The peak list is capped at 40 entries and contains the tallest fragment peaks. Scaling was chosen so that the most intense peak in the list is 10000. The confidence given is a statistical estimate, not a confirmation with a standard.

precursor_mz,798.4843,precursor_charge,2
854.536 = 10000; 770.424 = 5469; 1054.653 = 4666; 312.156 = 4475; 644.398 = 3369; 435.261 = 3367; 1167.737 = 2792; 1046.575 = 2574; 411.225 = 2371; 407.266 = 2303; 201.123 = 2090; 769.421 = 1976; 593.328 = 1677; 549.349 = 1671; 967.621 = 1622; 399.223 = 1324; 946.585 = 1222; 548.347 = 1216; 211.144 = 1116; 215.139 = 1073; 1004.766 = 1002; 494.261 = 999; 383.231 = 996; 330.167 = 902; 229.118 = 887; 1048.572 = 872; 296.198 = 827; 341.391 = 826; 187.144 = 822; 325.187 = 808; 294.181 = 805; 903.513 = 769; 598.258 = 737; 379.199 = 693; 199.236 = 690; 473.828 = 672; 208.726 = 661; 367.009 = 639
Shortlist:
1. DITVLSLPLPSTLVK, 99%
Modifications: none
Elemental formula: C74H130N16O22
Share of listed intensity explained: 53%
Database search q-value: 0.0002
From protein: Tyrosine-protein phosphatase 2 (PTP2, P29461)
Organism: Saccharomyces cerevisiae
Annotated peaks: internal IT-CO at 187.144, a2 at 201.123, internal LP at 211.144, internal IT at 215.139, b2 at 229.118, b3-H2O at 312.156, b3 at 330.167, internal LPST at 399.223, b4-H2O at 411.225, y6 at 644.398, y8 at 854.536, y9 at 967.621, y10 at 1054.653, y11 at 1167.737

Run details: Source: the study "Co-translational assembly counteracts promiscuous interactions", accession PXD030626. Species of origin: Saccharomyces cerevisiae. The sample: material: affinity pull-down eluate. Protease used: trypsin. MS used: Orbitrap Fusion Lumos. Multiply charged fragments may be listed at their singly charged m/z, since the data were charge-deconvoluted.